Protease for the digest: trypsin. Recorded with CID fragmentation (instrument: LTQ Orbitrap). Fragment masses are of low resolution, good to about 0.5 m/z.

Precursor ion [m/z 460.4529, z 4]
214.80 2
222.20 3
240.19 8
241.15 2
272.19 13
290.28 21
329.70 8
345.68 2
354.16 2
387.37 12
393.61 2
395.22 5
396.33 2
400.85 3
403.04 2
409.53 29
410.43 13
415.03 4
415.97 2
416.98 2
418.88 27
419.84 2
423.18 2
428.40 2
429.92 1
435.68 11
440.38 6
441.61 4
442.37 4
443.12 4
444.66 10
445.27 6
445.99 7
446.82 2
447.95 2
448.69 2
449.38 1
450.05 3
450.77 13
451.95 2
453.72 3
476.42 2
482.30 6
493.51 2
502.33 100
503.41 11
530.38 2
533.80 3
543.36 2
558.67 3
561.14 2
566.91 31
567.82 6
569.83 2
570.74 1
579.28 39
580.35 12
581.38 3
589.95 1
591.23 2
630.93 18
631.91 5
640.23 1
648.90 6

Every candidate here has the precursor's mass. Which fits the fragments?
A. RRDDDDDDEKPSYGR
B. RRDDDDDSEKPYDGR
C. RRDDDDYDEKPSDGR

(A)

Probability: 99%
Explained peaks: 272.19 (b4^2) | 290.28 (y5^2) | 387.37 (b6^2) | 395.22 (y3) | 396.33 (y3 isotope) | 418.88 (y7^2) | 435.68 (b7-H2O^2) | 444.66 (b7^2) | 482.30 (y4) | 502.33 (b8^2) | 533.80 (y9^2) | 566.91 (b9^2) | 579.28 (y5) | 580.35 (y5 isotope) | 630.93 (b10^2) | 648.90 (y11^2)